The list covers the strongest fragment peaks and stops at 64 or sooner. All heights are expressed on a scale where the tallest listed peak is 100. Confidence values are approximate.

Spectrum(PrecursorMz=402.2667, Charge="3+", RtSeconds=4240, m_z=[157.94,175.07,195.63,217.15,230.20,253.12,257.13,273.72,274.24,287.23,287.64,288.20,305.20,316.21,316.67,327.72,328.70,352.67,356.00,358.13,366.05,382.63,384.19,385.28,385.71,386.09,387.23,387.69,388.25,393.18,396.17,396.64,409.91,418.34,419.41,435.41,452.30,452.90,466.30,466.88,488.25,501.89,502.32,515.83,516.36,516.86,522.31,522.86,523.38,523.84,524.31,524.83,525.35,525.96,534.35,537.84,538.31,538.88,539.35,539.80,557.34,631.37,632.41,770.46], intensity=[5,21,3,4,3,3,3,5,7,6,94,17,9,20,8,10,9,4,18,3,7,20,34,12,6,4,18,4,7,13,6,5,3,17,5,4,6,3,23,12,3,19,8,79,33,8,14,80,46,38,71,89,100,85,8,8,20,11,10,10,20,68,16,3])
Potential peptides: {"[+304.2071]-LRPFLVR": "99%"}
Mods: a TMTpro tag on the N-terminus; Formula: C51[13C]7H98N14[15N]2O11; Share of listed intensity explained: 31%; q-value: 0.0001; From protein: Phosphatase (KY5_1499c, A0A291Q4U6); Position in protein: 192-198; Protein's organism: Streptomyces formicae; Order not fixed by the main ion series: none
Fragment annotation:
175.07  y1
274.24  y2
387.23  y3
534.35  y4
631.37  y5
316.21  y5²⁺
418.34  b1
287.64  b2²⁺
409.91  b4²⁺
466.30  b5²⁺
515.83  b6²⁺
257.13  y2-NH3
557.34  b2-NH3
419.41  b1 iso1
632.41  y5 iso1

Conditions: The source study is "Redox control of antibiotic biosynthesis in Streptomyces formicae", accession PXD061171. This one is from Streptomyces formicae. Conditions of this sample: material: whole-cell biomass; medium: SFM agar; time: 5 days growth. Proteins were digested with trypsin. Run on Orbitrap Eclipse, fragmented with CID. Fragment m/z values are accurate only to about 0.5.